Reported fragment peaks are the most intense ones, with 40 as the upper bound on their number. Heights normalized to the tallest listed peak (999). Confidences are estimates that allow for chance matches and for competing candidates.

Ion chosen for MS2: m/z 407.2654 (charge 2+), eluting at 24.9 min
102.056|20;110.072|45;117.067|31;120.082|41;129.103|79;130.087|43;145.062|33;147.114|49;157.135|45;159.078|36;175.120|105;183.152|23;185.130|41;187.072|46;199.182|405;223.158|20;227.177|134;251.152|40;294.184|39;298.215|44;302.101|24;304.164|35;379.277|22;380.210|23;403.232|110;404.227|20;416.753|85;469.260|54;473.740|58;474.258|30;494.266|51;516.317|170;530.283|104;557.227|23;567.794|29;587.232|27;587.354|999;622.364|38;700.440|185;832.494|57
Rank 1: LLALVER (prob. 0.50) / LIALVER (prob. 0.50)
The I/L forms fit the peaks equally well.
Measured neutral mass: 812.516 Da
Ions assigned for the first candidate: y1 175.120; y2 304.164; y3 403.232; y4 516.317; y5 587.354; y5 2+ 294.184; y6 700.440; b2 227.177; b3 298.215; a2 199.182; internal-LA-CO 157.135; internal-LA 185.130; Imm-E 102.056

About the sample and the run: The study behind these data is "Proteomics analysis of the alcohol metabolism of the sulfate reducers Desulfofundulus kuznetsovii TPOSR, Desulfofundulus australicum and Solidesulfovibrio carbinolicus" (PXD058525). Sample details: material: cells; genotype: wild type; treatment: electron donor: methanol; dose: 20 mM; medium: sulfate basal medium with cobalt and vitamin B12; time: mid-exponential phase. The sample was digested using trypsin. Acquired on Orbitrap Exploris 480 with HCD.